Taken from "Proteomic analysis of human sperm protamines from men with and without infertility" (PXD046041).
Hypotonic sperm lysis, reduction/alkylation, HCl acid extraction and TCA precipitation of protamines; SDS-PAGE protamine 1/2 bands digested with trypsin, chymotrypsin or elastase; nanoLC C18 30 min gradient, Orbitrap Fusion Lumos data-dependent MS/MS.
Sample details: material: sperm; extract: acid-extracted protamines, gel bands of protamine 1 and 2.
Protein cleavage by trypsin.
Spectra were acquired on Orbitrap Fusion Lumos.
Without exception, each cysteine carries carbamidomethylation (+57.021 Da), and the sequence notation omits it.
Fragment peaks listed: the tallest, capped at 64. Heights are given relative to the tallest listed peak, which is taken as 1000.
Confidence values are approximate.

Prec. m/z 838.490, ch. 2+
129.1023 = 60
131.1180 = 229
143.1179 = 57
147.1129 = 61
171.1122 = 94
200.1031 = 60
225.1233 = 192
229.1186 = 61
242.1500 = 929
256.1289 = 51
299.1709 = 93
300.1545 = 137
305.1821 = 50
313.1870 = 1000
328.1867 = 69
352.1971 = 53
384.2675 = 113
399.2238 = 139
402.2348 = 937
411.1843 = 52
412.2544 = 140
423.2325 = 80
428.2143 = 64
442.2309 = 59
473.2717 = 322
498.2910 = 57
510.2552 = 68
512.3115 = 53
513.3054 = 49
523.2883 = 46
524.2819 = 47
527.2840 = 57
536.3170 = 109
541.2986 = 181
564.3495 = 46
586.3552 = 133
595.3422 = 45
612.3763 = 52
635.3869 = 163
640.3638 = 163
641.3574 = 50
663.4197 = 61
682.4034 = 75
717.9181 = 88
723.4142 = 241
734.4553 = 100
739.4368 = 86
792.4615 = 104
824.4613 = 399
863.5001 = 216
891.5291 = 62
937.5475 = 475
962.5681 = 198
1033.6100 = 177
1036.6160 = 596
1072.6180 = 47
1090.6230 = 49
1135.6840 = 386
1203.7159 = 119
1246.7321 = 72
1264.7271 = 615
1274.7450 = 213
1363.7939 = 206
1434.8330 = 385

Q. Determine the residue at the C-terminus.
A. Lysine (K).

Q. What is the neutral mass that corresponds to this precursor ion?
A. The expression (m/z − 1.00728) × 2 evaluates to 1674.965 Da.

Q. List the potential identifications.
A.
  LQAVEVVITHLAPGTK, probability 0.99

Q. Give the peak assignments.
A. y1-H2O (129.1023) | internal-AV-CO (143.1179) | y1 (147.1129) | internal-AV (171.1122) | internal-QA (200.1031) | b2-NH3 (225.1233) | internal-VE (229.1186) | b2 (242.1500) | internal-PGT (256.1289) | internal-QAV (299.1709) | internal-AVE (300.1545) | y3 (305.1821) | b3 (313.1870) | internal-VEV (328.1867) | internal-ITH (352.1971) | internal-AVEV (399.2238) | y4 (402.2348) | b4 (412.2544) | internal-THLA (423.2325) | internal-QAVE (428.2143) | y5 (473.2717) | a5 (513.3054) | b5-H2O (523.2883) | b5 (541.2986) | y6 (586.3552) | a6 (612.3763) | b6 (640.3638) | y13++ (682.4034) | y14++ (717.9181) | y7 (723.4142) | b7 (739.4368) | y8 (824.4613) | y9 (937.5475) | y10 (1036.6160) | b10-H2O (1072.6180) | b10 (1090.6230) | y11 (1135.6840) | b11 (1203.7159) | y12 (1264.7271) | b12 (1274.7450) | y13 (1363.7939) | y14 (1434.8330)

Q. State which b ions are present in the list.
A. b2, b3, b4, b5, b6, b7, b10, b11 and b12.

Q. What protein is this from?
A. Calcium-regulated heat-stable protein 1 (CARHSP1, Q9Y2V2), residues 121 to 136.